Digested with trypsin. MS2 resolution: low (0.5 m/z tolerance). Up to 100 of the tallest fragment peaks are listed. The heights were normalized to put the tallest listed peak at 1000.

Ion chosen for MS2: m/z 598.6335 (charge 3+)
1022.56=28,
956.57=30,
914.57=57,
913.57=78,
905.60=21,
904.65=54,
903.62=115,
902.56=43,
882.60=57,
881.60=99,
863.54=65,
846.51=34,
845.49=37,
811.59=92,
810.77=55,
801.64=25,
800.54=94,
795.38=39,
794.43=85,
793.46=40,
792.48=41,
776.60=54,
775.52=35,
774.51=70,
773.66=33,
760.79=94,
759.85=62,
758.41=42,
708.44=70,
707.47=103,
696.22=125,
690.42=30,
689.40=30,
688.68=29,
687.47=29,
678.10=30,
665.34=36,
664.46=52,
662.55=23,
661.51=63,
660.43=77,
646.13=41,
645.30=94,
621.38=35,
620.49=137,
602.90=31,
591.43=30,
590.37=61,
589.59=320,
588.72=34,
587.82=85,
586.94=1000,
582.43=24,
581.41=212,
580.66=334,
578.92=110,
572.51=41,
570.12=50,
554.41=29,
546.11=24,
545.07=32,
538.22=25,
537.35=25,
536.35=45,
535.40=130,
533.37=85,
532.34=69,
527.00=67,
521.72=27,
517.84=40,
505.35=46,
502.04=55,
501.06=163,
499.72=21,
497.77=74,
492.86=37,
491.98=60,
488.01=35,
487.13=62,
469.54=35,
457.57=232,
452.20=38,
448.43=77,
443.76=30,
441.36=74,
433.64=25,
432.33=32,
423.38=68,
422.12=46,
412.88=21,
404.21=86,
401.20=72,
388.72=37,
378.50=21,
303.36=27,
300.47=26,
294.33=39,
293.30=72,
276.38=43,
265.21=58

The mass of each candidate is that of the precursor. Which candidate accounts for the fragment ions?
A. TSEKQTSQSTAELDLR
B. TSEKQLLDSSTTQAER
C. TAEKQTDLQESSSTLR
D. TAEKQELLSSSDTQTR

D. The counts of b and y ions that match are 5 for A, 11 for B, 6 for C and 23 for D.

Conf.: 99%
Assigned peaks: {"404.21": "y3", "457.57": "b8++", "501.06": "b9++", "505.35": "y4", "535.40": "b10-H2O++ or y14-H2O+++", "578.92": "b11-H2O++", "620.49": "y5", "621.38": "y5 isotope", "645.30": "b12++", "687.47": "b6", "696.22": "b13++", "707.47": "y6", "794.43": "y7", "795.38": "y7 isotope", "800.54": "b7", "801.64": "b7 isotope", "811.59": "y14++", "881.60": "y8", "882.60": "y8 isotope", "913.57": "b8", "914.57": "b8 isotope"}